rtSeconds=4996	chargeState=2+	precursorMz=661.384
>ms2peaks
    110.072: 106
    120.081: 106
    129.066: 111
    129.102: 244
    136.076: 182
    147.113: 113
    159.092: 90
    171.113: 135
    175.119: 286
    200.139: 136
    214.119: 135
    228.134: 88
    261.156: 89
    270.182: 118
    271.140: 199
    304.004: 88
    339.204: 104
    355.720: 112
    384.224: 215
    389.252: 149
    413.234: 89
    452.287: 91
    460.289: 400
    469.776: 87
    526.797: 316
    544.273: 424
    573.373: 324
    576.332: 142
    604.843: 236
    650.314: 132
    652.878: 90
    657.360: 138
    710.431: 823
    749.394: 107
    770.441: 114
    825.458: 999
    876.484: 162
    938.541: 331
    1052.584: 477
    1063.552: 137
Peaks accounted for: 110.072 is Imm-H, 171.113 is b2, 175.119 is y1, 200.139 is int. NI-28, 214.119 is int. VN, 228.134 is int. NI, 270.182 is b3, 271.140 is int. GVN, 355.720 is y6^2, 384.224 is b4, 389.252 is y3, 413.234 is y7^2, 460.289 is y4, 469.776 is y8^2, 526.797 is y9^2, 573.373 is y5, 576.332 is y10^2, 604.843 is y11^2, 652.878 is precursor-17^2, 710.431 is y6, 749.394 is b7, 825.458 is y7, 938.541 is y8, 1052.584 is y9
Proposed peptide: LGVNIDHIATLR - secure
Modified residues: none
Formula: C58H100N18O17
Theoretical neutral mass: 1320.7514 Da
Intensity explained: 72%
Cleavages seen: 10 of 11
Order not shown by the fragments: T10-L11

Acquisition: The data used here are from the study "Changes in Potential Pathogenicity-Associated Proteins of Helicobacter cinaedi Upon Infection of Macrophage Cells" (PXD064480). The biological source of the sample is Helicobacter cinaedi CCUG 18818 = ATCC BAA-847. Conditions of this sample: strain: ATCC BAA-847. The digest was prepared with trypsin. Measured on Q Exactive HF.